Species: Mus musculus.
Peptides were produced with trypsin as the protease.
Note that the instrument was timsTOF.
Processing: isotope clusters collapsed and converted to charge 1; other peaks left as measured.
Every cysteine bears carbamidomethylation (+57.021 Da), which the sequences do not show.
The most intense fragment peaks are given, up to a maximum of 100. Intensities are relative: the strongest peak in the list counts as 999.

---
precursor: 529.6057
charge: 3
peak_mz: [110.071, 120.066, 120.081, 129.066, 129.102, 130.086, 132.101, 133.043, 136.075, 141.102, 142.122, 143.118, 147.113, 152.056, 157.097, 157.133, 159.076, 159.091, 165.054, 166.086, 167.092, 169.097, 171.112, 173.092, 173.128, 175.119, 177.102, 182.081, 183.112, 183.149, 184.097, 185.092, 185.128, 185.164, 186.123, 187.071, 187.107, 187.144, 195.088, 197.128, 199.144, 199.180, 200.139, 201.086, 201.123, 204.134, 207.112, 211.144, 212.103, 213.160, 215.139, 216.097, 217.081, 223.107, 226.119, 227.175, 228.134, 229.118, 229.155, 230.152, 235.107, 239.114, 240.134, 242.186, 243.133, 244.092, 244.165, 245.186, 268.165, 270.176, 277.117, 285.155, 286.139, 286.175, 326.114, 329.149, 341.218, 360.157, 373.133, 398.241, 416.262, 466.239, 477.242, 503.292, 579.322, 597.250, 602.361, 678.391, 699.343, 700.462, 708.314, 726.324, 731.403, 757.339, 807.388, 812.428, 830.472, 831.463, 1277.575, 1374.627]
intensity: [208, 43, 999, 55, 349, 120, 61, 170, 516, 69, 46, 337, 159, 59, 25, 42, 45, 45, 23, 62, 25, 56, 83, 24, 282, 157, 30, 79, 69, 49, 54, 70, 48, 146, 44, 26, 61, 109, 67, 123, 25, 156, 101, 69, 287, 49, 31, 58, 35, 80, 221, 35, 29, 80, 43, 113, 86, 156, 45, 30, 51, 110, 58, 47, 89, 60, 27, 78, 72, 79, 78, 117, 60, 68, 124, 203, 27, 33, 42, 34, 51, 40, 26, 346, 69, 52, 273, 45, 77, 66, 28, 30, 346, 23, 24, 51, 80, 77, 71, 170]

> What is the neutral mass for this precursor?
First m/z − 1.00728, then × 3: 1585.795 Da.

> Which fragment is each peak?
y1+ (175.119), y3+ (416.262), y4+ (503.292), y5+ (602.361), y6+ (731.403), y7+ (830.472), b2+ (243.133), b7+ (757.339), b5-H2O+ (597.250), a2+ (215.139)

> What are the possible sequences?
EIDQEAAVEVSQLR - almost certain, 99%

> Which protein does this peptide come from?
Cytochrome b-c1 complex subunit Rieske, mitochondrial (Uqcrfs1, Q9CR68), residues 183 to 196.

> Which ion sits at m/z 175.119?
That's y1+ at m/z 175.119, in other words the last residue (R), charge 1+.

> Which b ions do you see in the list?
b2 and b7.

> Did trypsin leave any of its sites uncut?
Missed sites: 0.